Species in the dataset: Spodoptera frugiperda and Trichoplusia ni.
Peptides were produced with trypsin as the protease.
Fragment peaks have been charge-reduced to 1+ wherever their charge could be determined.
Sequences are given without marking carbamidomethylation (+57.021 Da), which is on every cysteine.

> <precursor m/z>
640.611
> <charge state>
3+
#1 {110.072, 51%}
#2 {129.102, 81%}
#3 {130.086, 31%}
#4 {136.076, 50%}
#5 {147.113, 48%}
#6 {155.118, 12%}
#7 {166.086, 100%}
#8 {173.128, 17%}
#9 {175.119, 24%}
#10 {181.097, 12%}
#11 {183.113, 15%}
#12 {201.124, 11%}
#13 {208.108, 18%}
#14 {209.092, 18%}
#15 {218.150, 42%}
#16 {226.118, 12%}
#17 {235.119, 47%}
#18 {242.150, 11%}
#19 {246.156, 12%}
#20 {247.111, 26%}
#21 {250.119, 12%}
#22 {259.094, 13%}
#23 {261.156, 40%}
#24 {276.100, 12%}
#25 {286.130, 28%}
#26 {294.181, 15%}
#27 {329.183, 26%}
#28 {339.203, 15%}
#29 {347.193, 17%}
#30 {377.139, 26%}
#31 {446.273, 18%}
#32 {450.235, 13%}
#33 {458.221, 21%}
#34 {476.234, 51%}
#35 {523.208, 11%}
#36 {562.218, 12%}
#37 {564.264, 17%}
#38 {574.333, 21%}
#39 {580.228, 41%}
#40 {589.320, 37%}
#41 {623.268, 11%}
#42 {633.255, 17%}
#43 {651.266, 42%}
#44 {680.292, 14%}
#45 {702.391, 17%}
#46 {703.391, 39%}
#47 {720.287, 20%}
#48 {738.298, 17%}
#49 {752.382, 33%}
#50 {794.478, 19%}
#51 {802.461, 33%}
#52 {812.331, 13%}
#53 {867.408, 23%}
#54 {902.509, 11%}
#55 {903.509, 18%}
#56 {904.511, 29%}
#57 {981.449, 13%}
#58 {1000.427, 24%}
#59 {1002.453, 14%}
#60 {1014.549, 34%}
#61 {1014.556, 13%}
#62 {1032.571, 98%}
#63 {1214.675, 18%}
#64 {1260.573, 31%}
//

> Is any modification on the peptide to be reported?
No, nothing to report.

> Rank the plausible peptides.
1. HPCGAGASSNNDYIEEAK	very high

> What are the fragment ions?
110.07 [H immonium], 129.10 [y1-H2O], 130.09 [y1-NH3], 136.08 [Y immonium], 147.11 [y1], 201.12 [y2-NH3], 218.15 [y2], 235.12 [b2], 259.09 [EE internal], 329.18 [y3-H2O], 347.19 [y3], 377.14 [b3-H2O], 458.22 [y4-H2O], 476.23 [y4], 523.21 [b5], 562.22 [b6-H2O], 580.23 [b6], 589.32 [y5], 623.27 [a7], 633.26 [b7-H2O], 651.27 [b7], 720.29 [b8-H2O], 738.30 [b8], 752.38 [y6], 867.41 [y7], 981.45 [y8]

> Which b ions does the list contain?
b2, b5, b6, b7 and b8.

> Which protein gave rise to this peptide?
Egalitarian protein homolog (LOC118275159, A0A2H1W5M0, Spodoptera frugiperda), residues 83 to 100.